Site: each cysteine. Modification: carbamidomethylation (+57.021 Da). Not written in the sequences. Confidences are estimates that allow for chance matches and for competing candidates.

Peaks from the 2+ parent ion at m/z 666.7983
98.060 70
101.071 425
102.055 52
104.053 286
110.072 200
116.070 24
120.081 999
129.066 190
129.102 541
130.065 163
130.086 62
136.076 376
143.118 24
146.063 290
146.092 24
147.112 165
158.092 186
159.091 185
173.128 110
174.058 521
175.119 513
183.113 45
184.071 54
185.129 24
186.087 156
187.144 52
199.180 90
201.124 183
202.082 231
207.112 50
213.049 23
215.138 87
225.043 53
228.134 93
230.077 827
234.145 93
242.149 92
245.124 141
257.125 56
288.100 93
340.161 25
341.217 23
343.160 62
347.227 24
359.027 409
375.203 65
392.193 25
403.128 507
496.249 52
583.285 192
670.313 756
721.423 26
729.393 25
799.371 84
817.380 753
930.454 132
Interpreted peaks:
* 175.119 = y1 +R
* 496.249 = y4 +SFS
* 583.285 = y5 +S
* 670.313 = y6 +S
* 817.380 = y7 +F
* 930.454 = y8 +L
* 174.058 = b1 +(+42.01)-M
* 288.100 = b2 +N
* 403.128 = b3 +D
* 158.092 = y1-NH3
* 245.124 = y2-NH3
* 392.193 = y3-NH3
* 799.371 = y7-H2O
* 146.063 = a1
* 202.082 = int(ND-CO)
* 230.077 = int(ND)
* 343.160 = int(NDL)
* 104.053 = immonium M
* 120.081 = immonium F
Proposed peptides:
1. (+42.01)-MNDLFSSSFSR, probability 0.99
Calculated mass: 1331.5816 Da; Backbone bonds with an ion: 8 of 10; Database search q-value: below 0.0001; Protein: Syntaxin-121 (SYP121, Q9ZSD4); Protein's organism: Arabidopsis thaliana; Observed mass: 1331.582 Da

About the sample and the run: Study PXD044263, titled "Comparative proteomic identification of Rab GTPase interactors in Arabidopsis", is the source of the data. Sampled organism(s): Arabidopsis thaliana. Recorded for this sample: strain: Col-0; material: roots; treatment: naphthyl acetic acid; dose: 5 µM; time: 3 days after treatment (17 days growth); medium: 0.3x Murashige and Skoog, 1% sucrose, liquid; extract: anti-GFP co-immunoprecipitation of crosslinked microsomes. Digestion enzyme: trypsin. Mass spectrometer: Q Exactive.